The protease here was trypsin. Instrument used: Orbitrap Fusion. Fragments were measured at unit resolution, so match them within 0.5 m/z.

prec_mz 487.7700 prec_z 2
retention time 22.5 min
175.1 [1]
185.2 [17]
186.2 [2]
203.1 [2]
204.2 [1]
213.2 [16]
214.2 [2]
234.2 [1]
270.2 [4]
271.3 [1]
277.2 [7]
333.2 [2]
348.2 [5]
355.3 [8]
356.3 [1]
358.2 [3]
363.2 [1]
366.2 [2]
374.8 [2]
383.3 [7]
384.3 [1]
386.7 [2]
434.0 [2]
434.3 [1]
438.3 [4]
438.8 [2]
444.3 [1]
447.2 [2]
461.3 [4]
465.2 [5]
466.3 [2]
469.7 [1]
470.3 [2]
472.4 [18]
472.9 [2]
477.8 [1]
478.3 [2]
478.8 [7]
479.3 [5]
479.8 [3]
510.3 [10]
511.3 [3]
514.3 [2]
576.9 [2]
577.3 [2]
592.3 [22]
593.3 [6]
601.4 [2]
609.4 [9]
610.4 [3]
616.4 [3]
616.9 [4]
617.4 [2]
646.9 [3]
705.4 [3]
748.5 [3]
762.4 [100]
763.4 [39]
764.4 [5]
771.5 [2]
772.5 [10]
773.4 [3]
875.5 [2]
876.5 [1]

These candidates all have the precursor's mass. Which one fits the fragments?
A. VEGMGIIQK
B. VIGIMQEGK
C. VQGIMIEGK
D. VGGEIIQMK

Candidate B.

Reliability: 99%
Labelled peaks: 185.2 = a2, 213.2 = b2, 270.2 = b3, 355.3 = a4, 383.3 = b4, 384.3 = b4 iso1, 438.3 = y8²⁺, 461.3 = y4, 478.8 = precursor-H2O²⁺, 592.3 = y5, 593.3 = y5 iso1, 705.4 = y6, 762.4 = y7, 763.4 = y7 iso1, 771.5 = b7, 875.5 = y8, 876.5 = y8 iso1